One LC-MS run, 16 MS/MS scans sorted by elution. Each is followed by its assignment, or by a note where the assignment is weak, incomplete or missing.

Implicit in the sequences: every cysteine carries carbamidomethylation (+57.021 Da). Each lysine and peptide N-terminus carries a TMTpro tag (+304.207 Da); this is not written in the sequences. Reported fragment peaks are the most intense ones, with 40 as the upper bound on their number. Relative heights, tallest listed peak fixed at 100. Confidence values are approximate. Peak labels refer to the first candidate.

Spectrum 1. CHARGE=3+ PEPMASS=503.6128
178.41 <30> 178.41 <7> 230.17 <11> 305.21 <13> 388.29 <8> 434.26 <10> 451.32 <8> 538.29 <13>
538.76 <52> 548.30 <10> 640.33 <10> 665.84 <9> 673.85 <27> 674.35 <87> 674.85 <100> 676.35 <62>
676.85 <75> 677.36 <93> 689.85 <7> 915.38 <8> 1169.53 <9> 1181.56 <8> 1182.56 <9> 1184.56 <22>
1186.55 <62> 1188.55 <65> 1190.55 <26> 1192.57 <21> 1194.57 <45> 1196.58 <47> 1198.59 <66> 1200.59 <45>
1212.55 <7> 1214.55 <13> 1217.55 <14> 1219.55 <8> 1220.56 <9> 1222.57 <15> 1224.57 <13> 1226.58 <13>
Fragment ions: no assignments
Proposed peptide: unassigned

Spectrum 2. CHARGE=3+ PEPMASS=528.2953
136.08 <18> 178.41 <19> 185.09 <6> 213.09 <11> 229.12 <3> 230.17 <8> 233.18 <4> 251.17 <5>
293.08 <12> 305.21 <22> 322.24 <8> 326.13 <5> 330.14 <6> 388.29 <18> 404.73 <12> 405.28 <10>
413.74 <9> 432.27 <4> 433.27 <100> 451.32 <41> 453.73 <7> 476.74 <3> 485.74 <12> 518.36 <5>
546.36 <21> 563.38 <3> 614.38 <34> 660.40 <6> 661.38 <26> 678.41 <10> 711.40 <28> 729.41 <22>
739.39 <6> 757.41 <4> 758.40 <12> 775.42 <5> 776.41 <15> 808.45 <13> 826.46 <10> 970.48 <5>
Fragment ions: no assignments
Proposed peptide: unknown

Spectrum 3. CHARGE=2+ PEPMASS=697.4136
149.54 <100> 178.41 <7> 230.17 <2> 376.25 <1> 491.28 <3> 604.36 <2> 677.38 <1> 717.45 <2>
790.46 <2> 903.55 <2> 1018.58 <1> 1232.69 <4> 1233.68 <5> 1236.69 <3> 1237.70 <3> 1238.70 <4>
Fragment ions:
ion	m/z
y3 +ED(-h2o)K	677.38
y4 +L	790.46
y5 +I	903.55
y6 +D	1018.58
b1 +A	376.25
b2 +D	491.28
b3 +I	604.36
b4 +L	717.45
Proposed peptide: ADILED(-h2o)K
Reliability: 0.25
Not ruled out: ADILE(-h2o)DK, 0.15

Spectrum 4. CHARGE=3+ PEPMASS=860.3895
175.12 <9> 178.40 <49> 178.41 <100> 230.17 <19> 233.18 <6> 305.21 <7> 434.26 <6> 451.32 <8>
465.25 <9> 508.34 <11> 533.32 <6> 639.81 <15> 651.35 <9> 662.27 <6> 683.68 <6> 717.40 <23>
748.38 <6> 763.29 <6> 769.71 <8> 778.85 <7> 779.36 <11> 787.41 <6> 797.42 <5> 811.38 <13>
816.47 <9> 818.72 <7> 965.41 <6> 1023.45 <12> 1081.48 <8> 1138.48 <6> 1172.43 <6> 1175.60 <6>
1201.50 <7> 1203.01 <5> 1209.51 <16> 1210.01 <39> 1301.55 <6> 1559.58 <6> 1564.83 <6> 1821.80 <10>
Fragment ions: no assignments
Proposed peptide: no confident match

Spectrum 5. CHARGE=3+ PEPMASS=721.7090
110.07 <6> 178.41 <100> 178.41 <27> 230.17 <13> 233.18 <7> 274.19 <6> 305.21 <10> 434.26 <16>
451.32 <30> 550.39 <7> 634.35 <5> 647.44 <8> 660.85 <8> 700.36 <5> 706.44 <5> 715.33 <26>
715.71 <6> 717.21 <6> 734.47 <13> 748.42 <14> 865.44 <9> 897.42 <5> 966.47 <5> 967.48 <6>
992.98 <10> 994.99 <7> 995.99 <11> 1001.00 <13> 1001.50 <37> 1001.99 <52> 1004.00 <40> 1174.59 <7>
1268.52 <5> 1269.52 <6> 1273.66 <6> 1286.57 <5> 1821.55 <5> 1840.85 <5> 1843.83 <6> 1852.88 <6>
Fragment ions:
ion	m/z
y1 +K	451.32
y2 +V	550.39
y3 +P	647.44
y4 +S	734.47
y8	1174.59
y9 +V	1273.66
y13++	865.44
b1 +E	434.26
precursor-H2O+++	715.71
cleaved tag	305.21
Proposed peptide: EWNGVVSESDSPVK with a sodium ion in place of a proton (+21.982 Da) (unlocalised)
Reliability: 0.90
Protein's organism: Homo sapiens

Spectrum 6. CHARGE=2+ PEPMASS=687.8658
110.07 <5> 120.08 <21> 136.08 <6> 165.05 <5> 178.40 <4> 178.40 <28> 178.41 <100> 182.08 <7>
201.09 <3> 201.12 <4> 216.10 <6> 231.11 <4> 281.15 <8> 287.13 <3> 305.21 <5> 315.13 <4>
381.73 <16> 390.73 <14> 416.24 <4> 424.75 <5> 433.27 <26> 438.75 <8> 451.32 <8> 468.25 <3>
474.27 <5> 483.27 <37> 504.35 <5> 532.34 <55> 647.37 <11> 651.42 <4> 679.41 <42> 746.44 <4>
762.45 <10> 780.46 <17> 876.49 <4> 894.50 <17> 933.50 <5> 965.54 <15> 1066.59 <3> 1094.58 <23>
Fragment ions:
ion	m/z
y1 +Y	182.08
y2 +V	281.15
b1 +Q	433.27
b2 +V	532.34
b3 +F	679.41
b4 +T	780.46
b5 +N	894.50
b6 +A	965.54
b7 +E	1094.58
b4-H2O	762.45
b5-H2O	876.49
a2	504.35
a3	651.42
a7	1066.59
AE internal	201.09
TN internal	216.10
TNA internal	287.13
NAE internal	315.13
immonium F	120.08
immonium Y	136.08
cleaved tag	305.21
Proposed peptide: QVFTNAEVY
Reliability: 0.99
Protein's organism: Homo sapiens

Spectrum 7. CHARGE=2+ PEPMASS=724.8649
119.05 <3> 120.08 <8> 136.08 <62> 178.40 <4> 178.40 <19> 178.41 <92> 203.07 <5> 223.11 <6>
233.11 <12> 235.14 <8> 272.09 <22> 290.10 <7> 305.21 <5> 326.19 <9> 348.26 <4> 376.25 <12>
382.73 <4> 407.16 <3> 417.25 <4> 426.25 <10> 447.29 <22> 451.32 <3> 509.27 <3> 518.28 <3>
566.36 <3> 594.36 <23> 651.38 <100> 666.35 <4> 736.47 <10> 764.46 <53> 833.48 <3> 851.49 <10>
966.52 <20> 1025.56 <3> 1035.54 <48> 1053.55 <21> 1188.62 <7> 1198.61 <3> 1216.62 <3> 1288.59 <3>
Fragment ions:
ion	m/z
y2 +VD	233.11
b1 +A	376.25
b2 +A	447.29
b3 +F	594.36
b4 +G	651.38
b5 +I	764.46
b6 +S	851.49
b7 +D	966.52
b8 +S	1053.55
b9 +Y	1216.62
b6-H2O	833.48
b8-H2O	1035.54
b9-H2O	1198.61
a1	348.26
a3	566.36
a5	736.47
a8	1025.56
a9	1188.62
SD internal	203.07
SDS-H2O internal	272.09
SDS internal	290.10
immonium F	120.08
immonium Y	136.08
cleaved tag	305.21
Proposed peptide: AAFGISDSYVD
Reliability: 0.99
Protein's organism: Homo sapiens

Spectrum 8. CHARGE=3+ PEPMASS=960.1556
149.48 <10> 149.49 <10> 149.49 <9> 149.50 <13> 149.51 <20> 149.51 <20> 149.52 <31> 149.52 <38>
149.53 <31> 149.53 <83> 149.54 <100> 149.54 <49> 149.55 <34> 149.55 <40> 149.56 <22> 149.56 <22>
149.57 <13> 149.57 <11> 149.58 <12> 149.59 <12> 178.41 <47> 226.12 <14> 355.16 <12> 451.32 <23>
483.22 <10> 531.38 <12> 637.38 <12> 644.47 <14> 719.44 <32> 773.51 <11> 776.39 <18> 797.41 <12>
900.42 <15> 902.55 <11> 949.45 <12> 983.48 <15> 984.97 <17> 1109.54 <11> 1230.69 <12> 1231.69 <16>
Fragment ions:
ion	m/z
y1 +K	451.32
y3 +GE	637.38
y4 +C	797.41
y6 +GE	983.48
b2 +LL	531.38
b3 +L	644.47
b4 +E	773.51
b5 +E	902.55
b9-H2O	1230.69
b9-H2O isotope	1231.69
Proposed peptide: LLLEETSSAPQEQYGECGEK as its M+2 isotope
Reliability: 0.90
Protein's organism: Homo sapiens

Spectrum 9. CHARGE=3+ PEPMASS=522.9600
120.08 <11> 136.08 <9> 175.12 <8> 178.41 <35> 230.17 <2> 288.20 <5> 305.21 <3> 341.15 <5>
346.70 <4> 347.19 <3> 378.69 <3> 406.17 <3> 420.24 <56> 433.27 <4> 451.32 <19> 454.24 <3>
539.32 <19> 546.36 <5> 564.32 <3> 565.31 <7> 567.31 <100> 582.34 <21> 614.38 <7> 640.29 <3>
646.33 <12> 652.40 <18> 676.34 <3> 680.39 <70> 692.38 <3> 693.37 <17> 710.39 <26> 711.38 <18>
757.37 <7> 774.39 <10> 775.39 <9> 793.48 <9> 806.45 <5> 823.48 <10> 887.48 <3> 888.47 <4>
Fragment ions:
ion	m/z
y1 +R	175.12
y2 +L	288.20
y5 +QT(-h2o)M(ox)	646.33
y6 +Q	774.39
y7 +L	887.48
b1 +D	420.24
b2 +F	567.31
b3 +L	680.39
b4 +L	793.48
y5-CH4SO	582.34
y6-CH4SO	710.39
y6-NH3	757.37
y6-H2O++	378.69
y7-CH4SO	823.48
y9-H2O++	565.31
a2	539.32
a3	652.40
immonium F	120.08
cleaved tag	305.21
Proposed peptide: DFLLQQT(-h2o)M(ox)LR
Reliability: 0.85
Protein's organism: Homo sapiens

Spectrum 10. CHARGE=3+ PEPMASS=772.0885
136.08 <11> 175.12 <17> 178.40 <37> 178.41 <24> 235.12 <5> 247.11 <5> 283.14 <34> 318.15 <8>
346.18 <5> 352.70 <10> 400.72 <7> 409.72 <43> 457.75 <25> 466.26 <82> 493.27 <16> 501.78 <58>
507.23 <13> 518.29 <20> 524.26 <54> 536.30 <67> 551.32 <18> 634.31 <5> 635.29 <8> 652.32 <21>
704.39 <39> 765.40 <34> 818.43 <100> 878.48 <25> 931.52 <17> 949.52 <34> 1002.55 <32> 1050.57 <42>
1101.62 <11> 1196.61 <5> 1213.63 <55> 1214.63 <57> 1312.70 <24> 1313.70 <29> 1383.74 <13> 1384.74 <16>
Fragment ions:
ion	m/z
y1 +R	175.12
y4 +PHD	524.26
y5 +Q	652.32
y6 +L	765.40
y7 +L	878.48
y8 +A	949.52
y9 +T	1050.57
y10 +Y	1213.63
y11 +V	1312.70
y12 +A	1383.74
b3 +SGS	536.30
b5 +PA	704.39
b6 +N	818.43
b7 +L	931.52
b8 +A	1002.55
b9 +V	1101.62
y4-NH3	507.23
y5-H2O	634.31
y5-NH3	635.29
y5-NH3++	318.15
y8-H2O++	466.26
y10-NH3	1196.61
b3-H2O	518.29
PH internal	235.12
PAN internal	283.14
immonium Y	136.08
y10 isotope	1214.63
y11 isotope	1313.70
y12 isotope	1384.74
Proposed peptide: SGSPANLAVYTALLQPHDR
Reliability: 0.99
Protein's organism: Homo sapiens

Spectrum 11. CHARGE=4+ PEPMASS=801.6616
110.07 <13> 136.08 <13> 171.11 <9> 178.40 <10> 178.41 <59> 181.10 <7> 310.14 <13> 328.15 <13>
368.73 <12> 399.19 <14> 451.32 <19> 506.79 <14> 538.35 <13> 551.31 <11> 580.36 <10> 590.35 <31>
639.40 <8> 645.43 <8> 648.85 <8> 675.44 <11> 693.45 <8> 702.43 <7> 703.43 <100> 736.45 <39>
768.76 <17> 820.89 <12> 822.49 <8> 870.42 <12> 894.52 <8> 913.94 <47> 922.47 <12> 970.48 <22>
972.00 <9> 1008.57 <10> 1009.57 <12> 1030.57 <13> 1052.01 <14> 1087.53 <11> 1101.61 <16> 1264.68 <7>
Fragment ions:
ion	m/z
y1 +K	451.32
y2 +S	538.35
y3 +T	639.40
y4 +P	736.45
y4++	368.73
y6 +GT	894.52
y12++	820.89
y13++ +V	870.42
y14++ +S	913.94
y15++ +I	970.48
y16++ +Y	1052.01
y17++ +A	1087.53
b3 +DLG	590.35
b4 +L	703.43
b7 +PTE	1030.57
b8 +A	1101.61
b9 +Y	1264.68
a4	675.44
LG internal	171.11
PTE-H2O internal	310.14
PTE internal	328.15
PTEA internal	399.19
immonium H	110.07
immonium Y	136.08
Proposed peptide: DLGLPTEAYISVEEVHDDGTPTSK and a sodium ion in place of a proton (+21.982 Da), position not fixed by the fragments
Reliability: 0.90
Protein's organism: Homo sapiens

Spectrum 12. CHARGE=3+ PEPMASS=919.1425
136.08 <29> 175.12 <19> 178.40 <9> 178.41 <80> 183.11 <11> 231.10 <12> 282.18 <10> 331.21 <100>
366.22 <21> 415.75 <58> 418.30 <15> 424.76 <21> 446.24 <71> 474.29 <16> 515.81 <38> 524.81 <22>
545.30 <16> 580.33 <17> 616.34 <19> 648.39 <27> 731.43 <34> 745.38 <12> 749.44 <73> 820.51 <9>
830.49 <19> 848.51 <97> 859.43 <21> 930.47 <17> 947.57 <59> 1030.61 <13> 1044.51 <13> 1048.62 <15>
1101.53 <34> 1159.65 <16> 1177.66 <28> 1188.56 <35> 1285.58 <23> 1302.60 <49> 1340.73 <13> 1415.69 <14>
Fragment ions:
ion	m/z
y1 +R	175.12
y3 +GV	331.21
y4 +N(deam)	446.24
y5 +V	545.30
y6 +A	616.34
y7 +E	745.38
y8 +N	859.43
y9 +A	930.47
y10 +N	1044.51
y11 +G	1101.53
y12 +S	1188.56
y13 +N	1302.60
y14 +L	1415.69
b1 +L	418.30
b3 +TE	648.39
b4 +T	749.44
b5 +V	848.51
b6 +V	947.57
b7 +T	1048.62
b8 +E	1177.66
b9 +Y	1340.73
y13-NH3	1285.58
b4-H2O	731.43
b5-H2O	830.49
b7-H2O	1030.61
b8-H2O	1159.65
a5	820.51
TE internal	231.10
immonium Y	136.08
Proposed peptide: LTETVVTEYLNSGNANEAVN(deam)GVR
Reliability: 0.99
Protein's organism: Homo sapiens

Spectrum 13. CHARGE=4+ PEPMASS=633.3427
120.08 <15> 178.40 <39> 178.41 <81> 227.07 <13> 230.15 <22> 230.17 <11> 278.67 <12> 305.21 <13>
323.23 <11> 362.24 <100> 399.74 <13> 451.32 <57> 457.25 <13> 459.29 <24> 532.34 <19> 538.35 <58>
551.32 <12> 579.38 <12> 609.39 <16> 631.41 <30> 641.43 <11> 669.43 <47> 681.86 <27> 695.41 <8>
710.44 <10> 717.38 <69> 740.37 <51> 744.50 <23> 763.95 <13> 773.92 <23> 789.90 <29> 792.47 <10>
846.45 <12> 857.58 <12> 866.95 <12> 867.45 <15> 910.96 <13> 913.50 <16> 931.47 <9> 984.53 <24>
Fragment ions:
ion	m/z
y1 +K	451.32
y2 +S	538.35
y3 +A	609.39
y4 +T	710.44
y10++	681.86
y11++ +A	717.38
y12++ +I	773.92
y14++ +DA	866.95
y15++ +E	931.47
b1 +G	362.24
b2 +P	459.29
b4 +PI	669.43
b6 +ED	913.50
b7 +A	984.53
a4	641.43
cleaved tag	305.21
y14++ isotope	867.45
Proposed peptide: GPPIEDAIASSDVLETASK with a sodium ion in place of a proton (+21.982 Da); the site is not settled
Reliability: 0.90
Protein's organism: Homo sapiens

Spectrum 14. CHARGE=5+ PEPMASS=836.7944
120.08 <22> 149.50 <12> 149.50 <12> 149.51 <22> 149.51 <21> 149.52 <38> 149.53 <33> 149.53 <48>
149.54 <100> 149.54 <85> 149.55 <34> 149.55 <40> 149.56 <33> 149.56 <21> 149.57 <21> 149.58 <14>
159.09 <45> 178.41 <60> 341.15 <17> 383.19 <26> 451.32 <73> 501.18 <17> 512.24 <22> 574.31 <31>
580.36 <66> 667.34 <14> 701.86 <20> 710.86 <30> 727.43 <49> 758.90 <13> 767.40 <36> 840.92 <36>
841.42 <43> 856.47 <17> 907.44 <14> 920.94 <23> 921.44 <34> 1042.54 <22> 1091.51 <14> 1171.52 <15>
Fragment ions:
ion	m/z
y1 +K	451.32
y2 +E	580.36
y3 +F	727.43
y4 +E	856.47
y6 +GE	1042.54
b7++	574.31
b8++ +W	667.34
b9++ +S	710.86
b10++ +L	767.40
b11++ +M(ox)	840.92
b12++ +C	920.94
b9-H2O++	701.86
PNE internal	341.15
PGLD internal	383.19
CPNE internal	501.18
PGLDE internal	512.24
immonium F	120.08
immonium W	159.09
b11++ isotope	841.42
b12++ isotope	921.44
Proposed peptide: RVETNQDWSLM(ox)CPNECPGLDEVWGEEFEK as its M+1 isotope
Reliability: 0.75
Not ruled out: RVETNQDWSLM(ox)CPN(deam)ECPGLDEVWGEEFEK, 0.15
Protein's organism: Homo sapiens

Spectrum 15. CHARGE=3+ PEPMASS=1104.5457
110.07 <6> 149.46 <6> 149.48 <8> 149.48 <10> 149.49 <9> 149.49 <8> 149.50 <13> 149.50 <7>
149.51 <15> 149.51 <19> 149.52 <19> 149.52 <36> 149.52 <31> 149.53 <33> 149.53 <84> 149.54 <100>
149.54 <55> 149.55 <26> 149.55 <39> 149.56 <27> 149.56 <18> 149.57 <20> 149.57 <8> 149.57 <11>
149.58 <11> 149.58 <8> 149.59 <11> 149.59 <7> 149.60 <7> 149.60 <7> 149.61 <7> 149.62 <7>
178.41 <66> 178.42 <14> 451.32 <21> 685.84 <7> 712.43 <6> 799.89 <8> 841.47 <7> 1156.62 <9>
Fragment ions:
ion	m/z
y1 +K	451.32
y3 +NF	712.43
y4 +E	841.47
y7 +ESV	1156.62
immonium H	110.07
Proposed peptide: EGLEM(ox)GDEYFANLDHIESVENFK as its M+1 isotope
Reliability: 0.55

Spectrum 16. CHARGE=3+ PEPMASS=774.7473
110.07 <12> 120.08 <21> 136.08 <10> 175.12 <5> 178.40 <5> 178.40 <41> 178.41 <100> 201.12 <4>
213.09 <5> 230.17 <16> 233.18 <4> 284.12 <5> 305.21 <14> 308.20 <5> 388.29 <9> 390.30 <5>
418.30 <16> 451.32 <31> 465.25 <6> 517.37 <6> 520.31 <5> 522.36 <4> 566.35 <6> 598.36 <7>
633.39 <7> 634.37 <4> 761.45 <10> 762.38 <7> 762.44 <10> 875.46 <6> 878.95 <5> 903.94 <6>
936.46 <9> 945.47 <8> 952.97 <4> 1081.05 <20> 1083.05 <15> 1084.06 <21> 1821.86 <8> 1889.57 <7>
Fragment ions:
ion	m/z
y1 +K	451.32
y2 +D	566.35
y13++	952.97
b1 +I	418.30
b2 +V	517.37
b4-NH3	761.45
a1	390.30
immonium F	120.08
cleaved tag	305.21
Proposed peptide: IVFNLCPLQTEDDK with a sodium ion in place of a proton (+21.982 Da); the site is not settled
Reliability: 0.40

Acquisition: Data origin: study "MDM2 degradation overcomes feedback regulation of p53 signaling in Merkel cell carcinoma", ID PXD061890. organism=Homo sapiens. Proteolysis: trypsin. Mass spectrometer: Orbitrap Fusion Lumos. Fragmentation method: HCD.